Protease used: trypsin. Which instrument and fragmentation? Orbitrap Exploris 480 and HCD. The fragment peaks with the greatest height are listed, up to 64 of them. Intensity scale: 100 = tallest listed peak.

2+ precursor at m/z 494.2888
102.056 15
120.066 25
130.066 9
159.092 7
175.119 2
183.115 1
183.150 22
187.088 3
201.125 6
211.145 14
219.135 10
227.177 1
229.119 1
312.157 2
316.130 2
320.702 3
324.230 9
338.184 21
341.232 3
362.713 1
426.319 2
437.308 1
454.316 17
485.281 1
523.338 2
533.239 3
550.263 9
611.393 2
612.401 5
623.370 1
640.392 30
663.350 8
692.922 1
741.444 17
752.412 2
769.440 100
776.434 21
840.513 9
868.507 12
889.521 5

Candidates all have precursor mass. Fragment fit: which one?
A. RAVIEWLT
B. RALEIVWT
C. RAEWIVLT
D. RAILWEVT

The answer is D. Matched b and y ions per candidate: 2 for A, 3 for B, 2 for C and 8 for D.

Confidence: confident
Matched peaks: y_1-H2O+ (102.06); y_1+ (120.07); Imm-W (159.09); y_2-H2O+ (201.13); y_2+ (219.14); internal-IL (227.18); internal-EV (229.12); internal-WE (316.13); b_5++ (320.70); b_3+ (341.23); a_4+ (426.32); b_4+ (454.32); precursor-H2O++ (485.28); a_5+ (612.40); b_5-NH3+ (623.37); b_5+ (640.39); a_6+ (741.44); b_6-NH3+ (752.41); b_6+ (769.44); a_7+ (840.51); b_7+ (868.51)